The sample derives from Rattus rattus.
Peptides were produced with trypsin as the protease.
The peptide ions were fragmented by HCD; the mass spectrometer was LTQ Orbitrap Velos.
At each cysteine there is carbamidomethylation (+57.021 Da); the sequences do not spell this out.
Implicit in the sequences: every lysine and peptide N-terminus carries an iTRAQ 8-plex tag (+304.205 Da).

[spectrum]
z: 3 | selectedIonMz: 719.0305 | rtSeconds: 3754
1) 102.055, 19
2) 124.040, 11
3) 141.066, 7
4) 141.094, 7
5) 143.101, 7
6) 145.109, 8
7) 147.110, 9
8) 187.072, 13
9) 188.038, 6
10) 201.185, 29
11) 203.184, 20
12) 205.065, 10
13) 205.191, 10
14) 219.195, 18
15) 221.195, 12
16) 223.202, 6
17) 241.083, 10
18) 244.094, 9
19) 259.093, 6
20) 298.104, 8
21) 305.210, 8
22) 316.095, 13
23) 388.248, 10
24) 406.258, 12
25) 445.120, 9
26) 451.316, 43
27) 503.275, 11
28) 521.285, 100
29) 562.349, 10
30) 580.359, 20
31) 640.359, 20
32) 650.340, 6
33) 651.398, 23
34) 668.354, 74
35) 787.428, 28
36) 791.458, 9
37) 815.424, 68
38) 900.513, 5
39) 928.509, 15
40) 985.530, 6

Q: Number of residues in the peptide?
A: 14 residues in total.

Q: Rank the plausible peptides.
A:
1. TDFFIGGEEGM(ox)AEK - firm

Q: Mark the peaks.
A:
y1 451.316
y2 580.359
y3 651.398
b1 406.258
b2 521.285
b3 668.354
b4 815.424
b5 928.509
b6 985.530
y2-18 562.349
y5-64 791.458
b2-18 503.275
b3-18 650.340
a3 640.359
a4 787.428
a5 900.513
internal GE 187.072
internal GM(ox) 205.065
internal EE-18 241.083
internal GGE 244.094
internal EE 259.093
imm. E 102.055
whole tag 305.210

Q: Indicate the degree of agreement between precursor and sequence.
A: The theoretical value, m/z 719.0328, yields a relative error of -3.1 ppm.